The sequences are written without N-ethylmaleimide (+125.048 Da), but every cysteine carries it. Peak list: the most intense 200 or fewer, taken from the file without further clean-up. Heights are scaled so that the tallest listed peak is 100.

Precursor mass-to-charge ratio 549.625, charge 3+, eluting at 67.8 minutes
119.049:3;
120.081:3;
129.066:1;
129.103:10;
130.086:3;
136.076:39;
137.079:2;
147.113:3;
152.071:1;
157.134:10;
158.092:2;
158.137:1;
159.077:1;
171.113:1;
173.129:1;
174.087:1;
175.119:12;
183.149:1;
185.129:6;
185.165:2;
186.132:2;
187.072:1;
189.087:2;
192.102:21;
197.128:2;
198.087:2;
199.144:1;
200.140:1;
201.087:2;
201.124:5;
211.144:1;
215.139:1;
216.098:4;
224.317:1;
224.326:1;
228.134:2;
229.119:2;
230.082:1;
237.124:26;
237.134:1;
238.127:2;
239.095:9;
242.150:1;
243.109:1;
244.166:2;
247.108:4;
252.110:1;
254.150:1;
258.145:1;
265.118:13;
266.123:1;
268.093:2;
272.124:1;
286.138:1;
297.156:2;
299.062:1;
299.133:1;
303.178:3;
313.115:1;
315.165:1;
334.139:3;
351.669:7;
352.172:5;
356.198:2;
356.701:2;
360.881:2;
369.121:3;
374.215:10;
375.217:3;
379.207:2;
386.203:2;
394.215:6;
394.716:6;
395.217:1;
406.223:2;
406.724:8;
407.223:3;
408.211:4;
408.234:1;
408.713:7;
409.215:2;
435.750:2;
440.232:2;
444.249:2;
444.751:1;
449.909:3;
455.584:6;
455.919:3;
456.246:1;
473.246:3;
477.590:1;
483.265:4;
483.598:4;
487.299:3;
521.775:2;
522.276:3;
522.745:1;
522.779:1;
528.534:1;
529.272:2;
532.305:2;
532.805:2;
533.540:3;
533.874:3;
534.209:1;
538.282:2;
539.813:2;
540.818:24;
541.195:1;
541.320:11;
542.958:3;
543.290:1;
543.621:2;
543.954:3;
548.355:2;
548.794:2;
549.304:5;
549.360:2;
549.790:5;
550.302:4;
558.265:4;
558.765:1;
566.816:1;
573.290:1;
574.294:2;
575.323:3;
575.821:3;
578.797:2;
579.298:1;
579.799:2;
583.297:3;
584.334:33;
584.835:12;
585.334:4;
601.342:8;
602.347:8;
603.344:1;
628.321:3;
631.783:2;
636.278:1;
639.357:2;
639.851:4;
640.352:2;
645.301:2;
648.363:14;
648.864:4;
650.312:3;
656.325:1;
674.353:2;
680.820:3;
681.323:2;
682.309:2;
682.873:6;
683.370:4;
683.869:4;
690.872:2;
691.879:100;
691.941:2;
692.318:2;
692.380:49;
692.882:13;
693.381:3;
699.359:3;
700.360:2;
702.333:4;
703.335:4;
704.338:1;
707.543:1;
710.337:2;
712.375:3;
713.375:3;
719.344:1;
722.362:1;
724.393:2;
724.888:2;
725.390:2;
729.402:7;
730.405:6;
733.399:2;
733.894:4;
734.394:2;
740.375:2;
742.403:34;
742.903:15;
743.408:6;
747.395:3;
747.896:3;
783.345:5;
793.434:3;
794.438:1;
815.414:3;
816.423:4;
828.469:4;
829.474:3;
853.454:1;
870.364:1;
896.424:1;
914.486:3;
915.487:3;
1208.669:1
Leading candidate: YTSQSPILQRPSNR, probability 99%
Monoisotopic mass: 1645.8536 Da
Share of listed intensity explained: 51%
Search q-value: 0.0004
Order taken from the database: P6-I7, Q9-R10, P11-N13
Ion assignments: 691.879 y(12)^2, 692.380 y(12)^2 13C, 136.076 imm(Y), 742.403 y(13)^2, 584.334 y(10)^2, 540.818 y(9)^2, 742.903 y(13)^2 13C, 648.363 y(11)^2, 265.118 b(2), 692.882 y(12)^2 13C2, 175.119 y(1), 584.835 y(10)^2 13C, 541.320 y(9)^2 13C, 682.873 y(12)-H2O^2, 743.408 y(13)^2 13C2, 639.851 y(11)-NH3^2, 683.370 y(12)-H2O^2 13C, 648.864 y(11)^2 13C, 585.334 y(10)^2 13C2, 683.869 y(12)-H2O^2 13C2, 247.108 b(2)-H2O, 216.098 int. SQ, 733.894 y(13)-NH3^2, 693.381 y(12)^2 13C3, 575.821 y(10)-NH3^2, 473.246 y(4), 575.323 y(10)-H2O^2, 334.139 b(3)-H2O, 543.954 prec-H2O^3 13C, 733.399 y(13)-H2O^2, 543.621 prec-H2O^3, 639.357 y(11)-H2O^2, 198.087 int. SQ-H2O, 137.079 imm(Y) 13C, 740.375 y(6)-NH3, 532.305 y(9)-NH3^2, 640.352 y(11)-NH3^2 13C, 189.087 int. TS, 379.207 y(6)^2, 435.750 y(7)^2, 532.805 y(9)-NH3^2 13C, 734.394 y(13)-NH3^2 13C, 158.092 y(1)-NH3, 211.144 int. PI, 242.150 int. LQ, 299.133 int. PSN, 266.123 b(2) 13C, 183.149 int. PI-CO
Likely co-fragmented peptide: ALNHHEIVQNIAQR (3+, m/z 548.30): 185.129 b(2), 303.178 y(2), 374.215 y(3), 487.299 y(4), 573.290 b(5), 601.342 y(5), 702.333 b(6), 729.402 y(6), 815.414 b(7), 828.469 y(7), 914.486 b(8)

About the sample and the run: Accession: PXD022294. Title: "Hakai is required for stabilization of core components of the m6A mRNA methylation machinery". The sample material stems from Drosophila melanogaster. Sample conditions: strain: S2R+; material: cells; genotype: control knockdown (lacZ dsRNA). The protease used was trypsin. The fragmentation method was HCD, and the measurements were made on Q Exactive Plus.